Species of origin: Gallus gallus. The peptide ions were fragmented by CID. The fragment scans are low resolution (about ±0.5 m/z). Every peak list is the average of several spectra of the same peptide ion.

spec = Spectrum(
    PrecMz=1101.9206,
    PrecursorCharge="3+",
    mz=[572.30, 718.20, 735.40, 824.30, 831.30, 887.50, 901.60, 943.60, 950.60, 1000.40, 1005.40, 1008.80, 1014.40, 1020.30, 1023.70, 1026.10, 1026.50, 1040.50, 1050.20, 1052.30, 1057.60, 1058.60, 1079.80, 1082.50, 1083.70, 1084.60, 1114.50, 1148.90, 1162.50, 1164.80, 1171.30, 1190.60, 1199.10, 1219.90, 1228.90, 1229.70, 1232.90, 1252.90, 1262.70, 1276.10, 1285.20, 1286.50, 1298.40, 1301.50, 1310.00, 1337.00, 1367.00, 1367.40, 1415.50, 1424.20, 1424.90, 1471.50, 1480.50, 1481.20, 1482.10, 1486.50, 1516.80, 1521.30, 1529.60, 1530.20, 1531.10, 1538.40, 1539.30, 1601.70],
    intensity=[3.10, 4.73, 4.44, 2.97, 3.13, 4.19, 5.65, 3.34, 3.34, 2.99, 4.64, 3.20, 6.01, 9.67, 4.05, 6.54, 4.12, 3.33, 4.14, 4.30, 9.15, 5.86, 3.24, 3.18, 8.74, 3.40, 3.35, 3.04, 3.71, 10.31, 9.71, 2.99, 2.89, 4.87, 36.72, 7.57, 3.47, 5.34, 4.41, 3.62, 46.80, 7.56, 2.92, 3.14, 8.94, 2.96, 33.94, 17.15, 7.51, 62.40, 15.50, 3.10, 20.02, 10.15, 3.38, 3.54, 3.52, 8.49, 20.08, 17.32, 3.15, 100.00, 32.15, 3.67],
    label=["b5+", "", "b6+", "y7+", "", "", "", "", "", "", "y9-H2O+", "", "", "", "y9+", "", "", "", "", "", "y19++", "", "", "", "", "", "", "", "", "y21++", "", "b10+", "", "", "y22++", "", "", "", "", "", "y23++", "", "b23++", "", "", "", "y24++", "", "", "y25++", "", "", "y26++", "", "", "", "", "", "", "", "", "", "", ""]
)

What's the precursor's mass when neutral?
Applying (m/z − 1.00728) × 3 yields 3302.740 Da.

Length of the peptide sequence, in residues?
Length: 29 residues.

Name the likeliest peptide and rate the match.
* NDDLNYIQTLLTVSLTLHLLQADEHTLPI - very strong